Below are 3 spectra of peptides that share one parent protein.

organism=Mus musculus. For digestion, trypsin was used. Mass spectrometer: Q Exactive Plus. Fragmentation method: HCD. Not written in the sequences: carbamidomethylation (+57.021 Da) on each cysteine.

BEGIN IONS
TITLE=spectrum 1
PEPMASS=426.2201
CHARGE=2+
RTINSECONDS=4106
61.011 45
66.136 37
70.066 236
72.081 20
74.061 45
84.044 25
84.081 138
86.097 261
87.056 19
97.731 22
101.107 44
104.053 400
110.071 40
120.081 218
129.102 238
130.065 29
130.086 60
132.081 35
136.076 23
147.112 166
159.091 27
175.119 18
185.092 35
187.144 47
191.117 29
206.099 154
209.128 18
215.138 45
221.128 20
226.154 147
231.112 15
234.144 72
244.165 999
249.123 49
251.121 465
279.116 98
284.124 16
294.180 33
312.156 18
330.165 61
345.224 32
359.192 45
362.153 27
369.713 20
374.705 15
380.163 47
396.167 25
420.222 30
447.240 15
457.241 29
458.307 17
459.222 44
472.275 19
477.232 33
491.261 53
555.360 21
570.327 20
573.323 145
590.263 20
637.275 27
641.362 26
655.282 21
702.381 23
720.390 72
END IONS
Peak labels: y_1 at 147.112, y_2 at 244.165, y_3 at 359.192, y_4 at 472.275, y_5 at 573.323, y_6 at 720.390, b_2 at 279.116, b_3 at 380.163, y_1-18 at 129.102, y_1-17 at 130.086, y_2-18 at 226.154, y_6-18 at 702.381, b_3-18 at 362.153, b_5-18 at 590.263, a_2 at 251.121, int(TI-28) at 187.144, int(TI) at 215.138, int(FT-28) at 221.128, int(FT-18) at 231.112, int(FT) at 249.123, int(TID-18) at 312.156, int(TID) at 330.165, int(FTID) at 477.232, imm. P at 70.066, imm. T at 74.061, imm. K-17 at 84.081, imm. L/I at 86.097, imm. K at 101.107, imm. M at 104.053, imm. F at 120.081
Candidate peptides:
#1 MFTIDPK 99%

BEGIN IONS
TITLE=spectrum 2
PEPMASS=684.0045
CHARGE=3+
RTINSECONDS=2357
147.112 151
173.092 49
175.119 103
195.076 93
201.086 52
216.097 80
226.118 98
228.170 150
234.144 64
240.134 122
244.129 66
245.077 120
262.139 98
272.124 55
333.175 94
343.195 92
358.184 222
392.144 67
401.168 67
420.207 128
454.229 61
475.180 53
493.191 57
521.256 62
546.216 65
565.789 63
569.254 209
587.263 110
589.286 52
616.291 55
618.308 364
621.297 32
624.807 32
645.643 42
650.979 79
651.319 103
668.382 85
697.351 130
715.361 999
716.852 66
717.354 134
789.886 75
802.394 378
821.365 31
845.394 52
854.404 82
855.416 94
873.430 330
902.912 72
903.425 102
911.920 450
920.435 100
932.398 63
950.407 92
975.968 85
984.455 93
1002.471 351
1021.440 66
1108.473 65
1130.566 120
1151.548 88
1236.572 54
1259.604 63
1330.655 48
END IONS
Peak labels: y_1 at 147.112, y_2 at 262.139, y_3 at 333.175, y_4 at 420.207, y_5 at 521.256, y_6 at 618.308, y_7 at 715.361, y_7^2 at 358.184, y_8 at 802.394, y_9 at 873.430, y_10 at 1002.471, y_11 at 1130.566, y_11^2 at 565.789, y_12 at 1259.604, y_13 at 1330.655, y_15^2 at 789.886, y_16^2 at 854.404, y_17^2 at 911.920, y_18^2 at 975.968, y_18^3 at 650.979, b_2 at 228.170, b_3 at 343.195, b_8 at 920.435, b_10^2 at 589.286, b_11^2 at 624.807, b_13^2 at 716.852, y_2-18 at 244.129, y_7-18 at 697.351, y_9-18 at 855.416, y_10-18 at 984.455, y_12-18^2 at 621.297, y_16-18^2 at 845.394, y_17-18^2 at 902.912, b_4-18 at 454.229, b_11-17^2 at 616.291, int(TA) at 173.092, int(AE) at 201.086, int(DE) at 245.077, int(DEF) at 392.144, int(DEFT) at 493.191, int(PPTSAD) at 569.254, y_18^3 iso1 at 651.319
Candidate peptides:
#1 VKDEFTAEKEASPPTSADK 99%

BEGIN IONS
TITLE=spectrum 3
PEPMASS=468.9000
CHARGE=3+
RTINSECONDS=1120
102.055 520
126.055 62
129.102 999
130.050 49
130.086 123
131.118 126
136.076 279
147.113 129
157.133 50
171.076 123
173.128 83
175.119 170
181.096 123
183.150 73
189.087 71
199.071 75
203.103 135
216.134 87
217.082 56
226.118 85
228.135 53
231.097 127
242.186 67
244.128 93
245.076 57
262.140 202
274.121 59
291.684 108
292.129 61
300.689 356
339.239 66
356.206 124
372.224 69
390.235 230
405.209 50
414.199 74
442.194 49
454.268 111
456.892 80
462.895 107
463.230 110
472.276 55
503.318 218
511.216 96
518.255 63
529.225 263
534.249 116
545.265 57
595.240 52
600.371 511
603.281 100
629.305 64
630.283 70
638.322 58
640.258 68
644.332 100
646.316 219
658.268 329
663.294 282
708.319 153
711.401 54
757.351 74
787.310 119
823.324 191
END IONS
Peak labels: y_1 at 147.113, y_2 at 262.140, y_3 at 390.235, y_4 at 503.318, y_5 at 600.371, y_5^2 at 300.689, y_11^2 at 638.322, b_2 at 217.082, b_5^2 at 274.121, y_1-18 at 129.102, y_1-17 at 130.086, y_2-18 at 244.128, y_3-18 at 372.224, y_5-18^2 at 291.684, y_6-18 at 711.401, y_6-18^2 at 356.206, b_2-18 at 199.071, b_4-18 at 414.199, b_5-18 at 529.225, b_6-18 at 658.268, b_7-18 at 787.310, a_1 at 102.055, a_2 at 189.087, p-18^3 at 462.895, int(SK) at 216.134, int(LK) at 242.186, int(DE) at 245.076, int(PLK) at 339.239, int(PLKD) at 454.268, p-18^3 iso1 at 463.230
Candidate peptides:
#1 ESSKDEEPLKDK 99%

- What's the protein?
  Microtubule-associated protein 2 (Map2, P20357).